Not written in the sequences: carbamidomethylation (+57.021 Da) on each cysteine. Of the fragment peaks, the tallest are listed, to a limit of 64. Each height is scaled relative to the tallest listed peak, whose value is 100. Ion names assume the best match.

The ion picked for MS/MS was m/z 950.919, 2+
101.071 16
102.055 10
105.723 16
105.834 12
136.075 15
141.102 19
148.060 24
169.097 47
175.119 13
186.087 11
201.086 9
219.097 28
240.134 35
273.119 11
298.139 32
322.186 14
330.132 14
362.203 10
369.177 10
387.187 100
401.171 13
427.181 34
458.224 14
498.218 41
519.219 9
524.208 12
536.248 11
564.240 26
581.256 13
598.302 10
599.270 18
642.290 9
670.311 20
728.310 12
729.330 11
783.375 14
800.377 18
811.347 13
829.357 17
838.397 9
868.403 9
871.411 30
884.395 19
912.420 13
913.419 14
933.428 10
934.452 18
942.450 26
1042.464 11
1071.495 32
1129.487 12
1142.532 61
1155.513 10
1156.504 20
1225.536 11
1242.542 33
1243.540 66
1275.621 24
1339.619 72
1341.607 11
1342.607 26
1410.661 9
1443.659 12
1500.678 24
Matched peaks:
| m/z | ion |
|---|---|
| 175.119 | y1 |
| 322.186 | y2 |
| 598.302 | y4 |
| 783.375 | y6 |
| 912.420 | y7 |
| 1155.513 | y9 |
| 1242.542 | y10 |
| 1341.607 | y11 |
| 728.310 | b8-H2O |
| 102.055 | a1 |
| 101.071 | immonium Q |
| 913.419 | y7 isotope |
Matches: {"ESGQGTVSNEEGQFEFR": 0.90}
Formula: C79H117N23O32
Intensity explained: 13%
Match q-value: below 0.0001
Neutral mass: 1899.823 Da
Order taken from the database: E1-T6, N9-E10, G12-Q13, F14-E15

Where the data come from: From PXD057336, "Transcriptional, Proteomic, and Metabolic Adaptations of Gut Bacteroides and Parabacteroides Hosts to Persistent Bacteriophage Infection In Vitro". Digestion of the proteins employed trypsin. Note that the data were acquired on Orbitrap Exploris 480 with HCD fragmentation.